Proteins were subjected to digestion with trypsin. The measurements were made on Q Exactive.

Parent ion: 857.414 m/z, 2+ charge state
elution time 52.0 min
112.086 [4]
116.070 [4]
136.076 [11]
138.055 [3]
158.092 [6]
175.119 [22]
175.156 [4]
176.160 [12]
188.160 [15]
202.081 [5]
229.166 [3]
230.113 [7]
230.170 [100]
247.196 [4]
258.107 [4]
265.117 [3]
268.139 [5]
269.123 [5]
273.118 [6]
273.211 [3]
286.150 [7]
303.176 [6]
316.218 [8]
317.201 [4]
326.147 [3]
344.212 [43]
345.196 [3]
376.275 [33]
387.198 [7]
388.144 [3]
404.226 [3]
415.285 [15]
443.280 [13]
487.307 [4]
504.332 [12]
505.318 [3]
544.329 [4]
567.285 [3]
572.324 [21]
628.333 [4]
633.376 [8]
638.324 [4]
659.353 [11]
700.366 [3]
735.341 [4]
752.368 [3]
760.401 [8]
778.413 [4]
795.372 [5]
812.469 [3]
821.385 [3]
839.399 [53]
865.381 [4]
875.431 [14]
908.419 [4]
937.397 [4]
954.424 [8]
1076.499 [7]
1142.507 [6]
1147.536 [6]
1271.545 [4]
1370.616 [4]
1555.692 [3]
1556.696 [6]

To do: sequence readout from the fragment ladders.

Neutral precursor mass: 1712.813 Da, from m/z 857.414 at charge 2+.

The y series is read from the C-terminus and starts from water plus a proton (19.018):
y1 175.119: +156.101 = R
y2 303.176: +128.057 = Q
y3 404.226: +101.050 = T
y4 567.285: +163.059 = Y
y5 638.324: +71.039 = A
y6 752.368: +114.044 = N
y7 839.399: +87.031 = S
y8 954.424: +115.025 = maybe D
y10 1142.507: +188.083 = possibly S + T
y11 1271.545: +129.038 = E
y12 1370.616: +99.071 = V
MH+ - last y ion: 343.20 = N with the terminal +229.16

b ladder (N-terminus first), start = proton (1.007):
b1 344.212: +343.205 = N with the terminal +229.16
b2 443.280: +99.068 = V
b3 572.324: +129.044 = E
b4 659.353: +87.029 = S
b5 760.401: +101.048 = T
b6 875.431: +115.030 = maybe D
b8 1076.499: +201.068 = possibly N + S
b9 1147.536: +71.037 = A

Reading, N- to C-terminus: (+229.16)-NVEST<gap 115.030>SNAYTQR (unresolved stretches are given as masses).

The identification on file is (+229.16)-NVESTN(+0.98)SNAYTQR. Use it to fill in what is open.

115.030: N(+0.98), 115.027 by calculation
Total: 1712.817 Da calculated, 1712.813 Da from the precursor.

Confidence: secure, 99%
Ion assignments:
  230.17 cleaved tag
  839.40 y(7)+
  344.21 b(1)+
  175.12 y(1)+
  572.32 b(3)+
  415.29 a(2)+
  875.43 b(6)+
  443.28 b(2)+
  136.08 Y immonium
  659.35 b(4)+
  316.22 a(1)+
  954.42 y(8)+
  760.40 b(5)+
  387.20 y(3)-NH3+
  230.11 internal-TQ
  1076.50 b(8)+
  286.15 y(2)-NH3+
  273.12 internal-SNA
  1147.54 b(9)+
  1142.51 y(10)+
  158.09 y(1)-NH3+
  303.18 y(2)+
  202.08 internal-SN
  1370.62 y(12)+
  1271.55 y(11)+
  735.34 y(6)-NH3+
  544.33 a(3)+
  112.09 R-NH3 immonium
  937.40 y(8)-NH3+
  638.32 y(5)+
  567.29 y(4)+
  752.37 y(6)+
  821.39 y(7)-H2O+
  388.14 internal-N(+0.98)SNA
  404.23 y(3)+
  265.12 internal-YT